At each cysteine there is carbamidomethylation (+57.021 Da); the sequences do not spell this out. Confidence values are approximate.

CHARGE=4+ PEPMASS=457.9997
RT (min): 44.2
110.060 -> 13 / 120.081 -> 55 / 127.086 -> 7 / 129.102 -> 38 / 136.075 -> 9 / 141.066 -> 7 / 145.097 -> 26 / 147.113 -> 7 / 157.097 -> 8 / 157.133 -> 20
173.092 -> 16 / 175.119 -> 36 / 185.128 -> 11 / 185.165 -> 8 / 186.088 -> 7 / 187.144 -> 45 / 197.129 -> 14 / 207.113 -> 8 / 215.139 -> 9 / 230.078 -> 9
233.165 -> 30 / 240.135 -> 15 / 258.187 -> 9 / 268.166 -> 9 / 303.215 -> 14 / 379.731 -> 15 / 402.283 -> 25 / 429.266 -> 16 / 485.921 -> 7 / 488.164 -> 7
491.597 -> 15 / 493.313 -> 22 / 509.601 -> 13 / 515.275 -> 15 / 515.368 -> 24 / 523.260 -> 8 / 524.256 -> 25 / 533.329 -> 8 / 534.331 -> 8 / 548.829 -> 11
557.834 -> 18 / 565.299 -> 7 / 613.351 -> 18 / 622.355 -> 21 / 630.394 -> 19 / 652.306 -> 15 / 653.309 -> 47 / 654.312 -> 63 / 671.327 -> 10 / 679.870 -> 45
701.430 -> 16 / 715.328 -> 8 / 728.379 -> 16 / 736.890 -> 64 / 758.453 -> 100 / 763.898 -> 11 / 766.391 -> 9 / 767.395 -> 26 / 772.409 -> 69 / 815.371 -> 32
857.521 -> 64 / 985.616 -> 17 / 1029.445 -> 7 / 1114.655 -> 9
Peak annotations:
175.119 y1 +R
303.215 y2 +K
402.283 y3 +V
515.368 y4 +I
258.187 y4 2+
630.394 y5 +D
701.430 y6 +A
758.453 y7 +G
379.731 y7 2+
857.521 y8 +V
429.266 y8 2+
985.616 y9 +K
493.313 y9 2+
1114.655 y10 +E
557.834 y10 2+
622.355 y11 2+ +E
679.870 y12 2+ +D
736.890 y13 2+ +N
491.597 y13 3+
772.409 y14 2+ +A
515.275 y14 3+
173.092 b2 +AT
715.328 b7
548.829 y10-H2O 2+
613.351 y11-H2O 2+
728.379 y13-NH3 2+
268.166 b3-H2O
145.097 a2
129.102 VG-CO internal
157.097 VG internal
157.133 LA-CO internal
185.128 LA internal
186.088 AN internal
187.144 TL-CO internal
197.129 TL-H2O internal
215.139 TL internal
230.078 ND internal
488.164 NDEE internal
Hits:
  ATLANDEEKVGADIVKR, probability 99%
Mods: none | Calculated mass: 1827.9690 Da | Matched intensity: 67% | Backbone bonds with an ion: 15 of 16 | Protein match: RuBisCO large subunit-binding protein subunit beta, chloroplastic (KIW84_060500, A0A9D4W1M3) | Taxon: Pisum sativum | Observed mass: 1827.970 Da

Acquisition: Taxon: Lathyrus oleraceus. Experimental condition: material: chloroplast membrane fraction; extract: sucrose gradient membrane fraction, in-gel tryptic digest. Proteins were cut into peptides with trypsin. Run on Orbitrap Eclipse.